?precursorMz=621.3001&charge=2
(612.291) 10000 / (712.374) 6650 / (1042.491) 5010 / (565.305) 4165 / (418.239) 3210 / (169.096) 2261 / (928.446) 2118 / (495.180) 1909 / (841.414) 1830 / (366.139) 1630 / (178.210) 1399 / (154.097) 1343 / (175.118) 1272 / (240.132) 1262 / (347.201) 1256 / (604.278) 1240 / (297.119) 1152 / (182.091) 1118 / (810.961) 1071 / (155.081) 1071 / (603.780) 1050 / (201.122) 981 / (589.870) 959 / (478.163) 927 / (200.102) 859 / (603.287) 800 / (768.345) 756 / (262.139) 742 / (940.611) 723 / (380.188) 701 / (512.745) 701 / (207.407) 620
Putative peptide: QANSEFFAATR
Match confidence: confident
Other candidates: none in contention
Explained intensity: 65% | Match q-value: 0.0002 | Organism: Mycolicibacterium smegmatis | Measured neutral mass: 1240.586 Da
Marked peaks: 175.118 -> y1 +R, 347.201 -> y3 +AT, 418.239 -> y4 +A, 565.305 -> y5 +F, 712.374 -> y6 +F, 841.414 -> y7 +E, 928.446 -> y8 +S, 1042.491 -> y9 +N, 200.102 -> b2 +QA, 512.745 -> y9-H2O 2+, 182.091 -> b2-H2O, 297.119 -> b3-NH3, 612.291 -> precursor-H2O 2+

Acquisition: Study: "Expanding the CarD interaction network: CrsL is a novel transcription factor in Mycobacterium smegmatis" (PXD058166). The analysed material came from Mycolicibacterium smegmatis. Sample conditions: material: cells; genotype: wild type (untagged); time: stationary phase (24 h); medium: Middlebrook 7H9 with 0.2% glycerol and 0.05% Tween 80; extract: anti-FLAG immunoprecipitation eluate. Enzyme: trypsin. Fragmentation: HCD; instrument: Orbitrap Fusion Lumos.